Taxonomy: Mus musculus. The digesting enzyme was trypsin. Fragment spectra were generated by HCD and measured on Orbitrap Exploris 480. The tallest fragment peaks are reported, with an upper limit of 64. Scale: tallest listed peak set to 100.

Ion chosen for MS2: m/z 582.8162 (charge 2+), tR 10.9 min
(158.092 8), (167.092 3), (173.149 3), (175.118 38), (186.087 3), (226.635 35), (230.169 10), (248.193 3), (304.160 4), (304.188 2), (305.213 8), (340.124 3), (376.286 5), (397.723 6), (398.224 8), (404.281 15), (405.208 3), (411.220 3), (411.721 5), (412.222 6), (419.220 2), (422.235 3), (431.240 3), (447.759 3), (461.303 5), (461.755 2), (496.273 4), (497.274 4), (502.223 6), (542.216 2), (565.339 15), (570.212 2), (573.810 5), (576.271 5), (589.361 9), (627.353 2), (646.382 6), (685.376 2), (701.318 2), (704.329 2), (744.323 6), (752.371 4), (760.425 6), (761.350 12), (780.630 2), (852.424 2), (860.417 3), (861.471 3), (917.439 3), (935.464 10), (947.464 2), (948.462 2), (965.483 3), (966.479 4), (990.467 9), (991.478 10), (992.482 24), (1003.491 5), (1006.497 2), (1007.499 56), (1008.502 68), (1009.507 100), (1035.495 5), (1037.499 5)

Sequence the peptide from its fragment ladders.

The precursor ion at m/z 582.8162 carries charge 2+, so its neutral mass is 1163.618 Da.

y ladder from the C-terminus, baseline water + proton = 19.018:
y1 175.118: +156.100 = R
y2 304.160: +129.042 = E
y3 405.208: +101.048 = T
y5 576.271: +171.063 = a mass that would fit G + N
y6 704.329: +128.058 = Q
y7 761.350: +57.021 = G
Difference between MH+ and the last y ion: 403.28 = V with the terminal +304.21

b series, read from the N-terminus, starting from a proton (1.007):
b1 404.281: +403.274 = V with the terminal +304.21
b2 461.303: +57.022 = G
b3 589.361: +128.058 = Q
b4 646.382: +57.021 = G
b5 760.425: +114.043 = N
b6 861.471: +101.046 = T
How far from the last b ion to MH+ minus water? 285.14 = a mass that would fit E + R, or V + W

The peptide that matches is [+304.2071]-VGQGNTER, with a calculated mass of 1163.622 Da.

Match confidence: very high, 99%
Ions assigned: {"y1-NH3": 158.092, "y1": 175.118, "y2": 304.160, "tag ion": 305.213, "a1": 376.286, "b1": 404.281, "y3": 405.208, "b2": 461.303, "y4-NH3": 502.223, "parent-H2O 2+": 573.810, "y5": 576.271, "b3": 589.361, "b4": 646.382, "y6": 704.329, "y7-NH3": 744.323, "b5": 760.425, "y7": 761.350, "b6": 861.471}